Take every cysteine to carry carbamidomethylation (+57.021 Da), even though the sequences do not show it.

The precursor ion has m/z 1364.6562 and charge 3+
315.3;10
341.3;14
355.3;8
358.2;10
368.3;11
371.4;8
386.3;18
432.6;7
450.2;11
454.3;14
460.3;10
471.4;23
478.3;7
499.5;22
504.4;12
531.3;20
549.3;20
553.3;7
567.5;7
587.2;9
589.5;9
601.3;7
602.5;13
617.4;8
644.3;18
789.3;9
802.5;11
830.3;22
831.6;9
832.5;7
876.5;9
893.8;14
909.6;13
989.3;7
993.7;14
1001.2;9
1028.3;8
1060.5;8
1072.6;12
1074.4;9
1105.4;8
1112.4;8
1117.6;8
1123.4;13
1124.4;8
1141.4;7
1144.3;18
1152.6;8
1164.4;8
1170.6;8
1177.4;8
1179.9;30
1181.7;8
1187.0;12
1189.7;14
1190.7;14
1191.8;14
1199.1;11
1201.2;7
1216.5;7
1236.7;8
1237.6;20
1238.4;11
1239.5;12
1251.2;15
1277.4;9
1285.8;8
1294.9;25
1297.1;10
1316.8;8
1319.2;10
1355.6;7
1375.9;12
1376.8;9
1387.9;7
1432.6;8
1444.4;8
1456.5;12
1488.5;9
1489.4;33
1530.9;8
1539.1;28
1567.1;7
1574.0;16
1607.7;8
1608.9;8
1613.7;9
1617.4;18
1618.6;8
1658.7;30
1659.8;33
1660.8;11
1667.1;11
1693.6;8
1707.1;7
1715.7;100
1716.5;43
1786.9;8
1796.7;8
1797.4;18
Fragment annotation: nothing assigned
Peptide candidates: not identified

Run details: Sample organism: Homo sapiens. Proteolysis: trypsin. Instrument: Orbitrap Fusion, HCD. The fragment scans are low resolution (about ±0.5 m/z).